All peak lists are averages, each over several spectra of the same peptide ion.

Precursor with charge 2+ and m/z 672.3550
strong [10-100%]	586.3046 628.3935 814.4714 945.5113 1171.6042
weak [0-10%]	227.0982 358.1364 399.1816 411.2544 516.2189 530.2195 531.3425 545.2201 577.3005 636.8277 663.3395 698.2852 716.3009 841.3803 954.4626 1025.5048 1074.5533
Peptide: ATPEMWPSLIAK [99%]
Chemical formula: C62H98N14O17S; Calculated mass: 1342.6955 Da; Bonds covered: 7 of 11
Peak annotations: 531.34 = y5, 628.39 = y6, 814.47 = y7, 945.51 = y8, 1074.55 = y9, 1171.60 = y10, 586.30 = y10++, 636.83 = y11++, 399.18 = b4, 530.22 = b5, 716.30 = b6, 577.30 = y10-H2O++, 698.29 = b6-H2O, 663.34 = p-H2O++, 227.10 = PE internal, 358.14 = PEM internal, 411.25 = PSLI internal

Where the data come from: Sample from Zea mays. Ions fragmented via CID.